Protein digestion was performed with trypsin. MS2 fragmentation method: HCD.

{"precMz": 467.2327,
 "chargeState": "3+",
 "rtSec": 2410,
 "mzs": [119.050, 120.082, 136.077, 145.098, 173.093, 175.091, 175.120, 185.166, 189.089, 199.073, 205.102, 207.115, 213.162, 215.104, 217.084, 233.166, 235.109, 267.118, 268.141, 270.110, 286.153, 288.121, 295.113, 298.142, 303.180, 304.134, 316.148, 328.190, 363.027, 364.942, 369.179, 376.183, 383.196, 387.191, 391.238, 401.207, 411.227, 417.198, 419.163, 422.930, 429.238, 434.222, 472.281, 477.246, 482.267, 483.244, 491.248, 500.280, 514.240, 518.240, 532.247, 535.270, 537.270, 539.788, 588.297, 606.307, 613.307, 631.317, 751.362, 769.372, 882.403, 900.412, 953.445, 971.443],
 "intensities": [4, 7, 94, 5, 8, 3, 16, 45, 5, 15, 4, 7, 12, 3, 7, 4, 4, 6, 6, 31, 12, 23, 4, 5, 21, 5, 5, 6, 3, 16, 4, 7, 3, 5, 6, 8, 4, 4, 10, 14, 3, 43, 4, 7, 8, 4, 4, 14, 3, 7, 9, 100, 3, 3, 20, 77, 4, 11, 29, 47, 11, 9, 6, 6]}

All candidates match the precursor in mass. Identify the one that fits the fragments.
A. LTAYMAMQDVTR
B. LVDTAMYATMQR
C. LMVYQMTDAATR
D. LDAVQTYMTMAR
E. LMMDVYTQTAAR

Answer: B, LVDTAMYATMQR. Ion matches (b and y): 1 for A, 14 for B, 1 for C, 1 for D and 1 for E.

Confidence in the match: firm
Peaks accounted for:
175.120 → y1
303.180 → y2
434.222 → y3
535.270 → y4
268.141 → y4^2+
606.307 → y5
769.372 → y6
900.412 → y7
971.443 → y8
213.162 → b2
328.190 → b3
429.238 → b4
500.280 → b5
631.317 → b6
286.153 → y2-17
417.198 → y3-17
518.240 → y4-17
588.297 → y5-18
751.362 → y6-18
376.183 → y6-18^2+
882.403 → y7-18
953.445 → y8-18
411.227 → b4-18
482.267 → b5-18
613.307 → b6-18
185.166 → a2
472.281 → a5
145.098 → TA-28 internal
173.093 → TA internal
189.089 → DT-28 internal
199.073 → DT-18 internal
207.115 → YA-28 internal
215.104 → VD internal
217.084 → DT internal
235.109 → YA internal
267.118 → MY-28 internal
270.110 → DTA-18 internal
288.121 → DTA internal
295.113 → MY internal
304.134 → TAM internal
387.191 → VDTA internal
419.163 → DTAM internal
136.077 → imm. Y